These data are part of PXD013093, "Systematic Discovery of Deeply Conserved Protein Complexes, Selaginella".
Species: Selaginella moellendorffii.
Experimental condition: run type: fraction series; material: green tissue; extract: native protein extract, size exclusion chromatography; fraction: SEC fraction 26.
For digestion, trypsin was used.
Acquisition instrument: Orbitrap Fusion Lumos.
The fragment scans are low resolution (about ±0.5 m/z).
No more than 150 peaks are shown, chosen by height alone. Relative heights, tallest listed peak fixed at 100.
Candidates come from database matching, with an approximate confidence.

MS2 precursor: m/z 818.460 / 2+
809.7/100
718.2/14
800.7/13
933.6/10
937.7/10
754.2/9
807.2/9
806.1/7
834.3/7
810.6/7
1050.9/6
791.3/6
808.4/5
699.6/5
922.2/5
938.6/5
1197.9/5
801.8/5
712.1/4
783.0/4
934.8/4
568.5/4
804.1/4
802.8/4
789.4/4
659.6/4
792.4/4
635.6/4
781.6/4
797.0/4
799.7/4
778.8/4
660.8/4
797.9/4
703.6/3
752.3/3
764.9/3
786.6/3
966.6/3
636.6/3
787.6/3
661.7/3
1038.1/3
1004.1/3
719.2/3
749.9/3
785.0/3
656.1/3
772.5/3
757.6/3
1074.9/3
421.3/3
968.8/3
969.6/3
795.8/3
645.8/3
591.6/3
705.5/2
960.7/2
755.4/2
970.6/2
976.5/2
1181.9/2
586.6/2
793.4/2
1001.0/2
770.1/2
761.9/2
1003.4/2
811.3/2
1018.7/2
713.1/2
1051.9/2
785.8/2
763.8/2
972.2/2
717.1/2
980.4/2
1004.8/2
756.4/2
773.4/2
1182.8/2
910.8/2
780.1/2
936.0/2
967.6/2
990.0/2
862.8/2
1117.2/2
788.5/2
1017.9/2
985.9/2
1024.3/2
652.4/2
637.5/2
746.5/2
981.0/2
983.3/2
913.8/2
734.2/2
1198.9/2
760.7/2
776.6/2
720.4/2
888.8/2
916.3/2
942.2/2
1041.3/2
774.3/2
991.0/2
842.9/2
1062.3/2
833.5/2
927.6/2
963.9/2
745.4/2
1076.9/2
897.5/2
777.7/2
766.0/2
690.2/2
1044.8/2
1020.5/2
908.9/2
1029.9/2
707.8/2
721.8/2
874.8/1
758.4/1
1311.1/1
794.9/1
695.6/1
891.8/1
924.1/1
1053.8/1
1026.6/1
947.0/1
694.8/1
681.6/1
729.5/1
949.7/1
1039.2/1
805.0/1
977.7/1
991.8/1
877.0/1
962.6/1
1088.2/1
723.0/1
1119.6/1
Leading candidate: EPVLFLKPTSSYVR (0.99)
Modified residues: none; Share of listed intensity explained: 10%; Precursor neutral mass: 1634.905 Da; Stretches of unproven order: P2-L4, K7-R14
Fragment matches: y8 = 937.7, y13++ = 754.2, y9 = 1050.9, b6 = 699.6, y8 13C = 938.6, y10 = 1197.9, b5-H2O = 568.5, b11-H2O = 1181.9, b5 = 586.6, y9 13C = 1051.9, y10 13C = 1198.9